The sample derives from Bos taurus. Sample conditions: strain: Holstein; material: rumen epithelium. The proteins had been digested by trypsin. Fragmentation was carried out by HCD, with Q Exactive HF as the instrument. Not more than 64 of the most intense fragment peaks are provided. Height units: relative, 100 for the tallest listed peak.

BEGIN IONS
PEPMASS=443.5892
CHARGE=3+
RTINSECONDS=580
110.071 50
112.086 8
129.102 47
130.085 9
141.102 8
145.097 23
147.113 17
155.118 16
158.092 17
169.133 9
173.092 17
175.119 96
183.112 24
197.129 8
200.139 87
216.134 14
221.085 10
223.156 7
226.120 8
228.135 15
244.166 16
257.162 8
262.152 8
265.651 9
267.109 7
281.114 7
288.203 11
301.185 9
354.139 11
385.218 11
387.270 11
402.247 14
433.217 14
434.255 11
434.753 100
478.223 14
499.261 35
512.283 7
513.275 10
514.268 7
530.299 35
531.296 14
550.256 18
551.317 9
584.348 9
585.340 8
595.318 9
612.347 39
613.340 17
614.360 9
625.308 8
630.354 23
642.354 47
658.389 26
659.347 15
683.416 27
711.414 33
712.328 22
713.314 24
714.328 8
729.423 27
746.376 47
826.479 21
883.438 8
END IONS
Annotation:
| m/z | ion |
|---|---|
| 147.113 | y1 |
| 530.299 | y5 |
| 265.651 | y5++ |
| 658.389 | y6 |
| 584.348 | b5 |
| 129.102 | y1-H2O |
| 130.085 | y1-NH3 |
| 512.283 | y5-H2O |
| 513.275 | y5-NH3 |
| 226.120 | b2-NH3 |
First choice: KNILDSKPTANK
Match confidence: 90%
Calculated mass: 1327.7460 Da | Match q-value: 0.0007 | From protein: Coronin (CORO1C, A0AAA9SY31) | Location: 446-457 | Neutral mass: 1327.746 Da | Order not fixed by the main ion series: K1-D5, P8-N11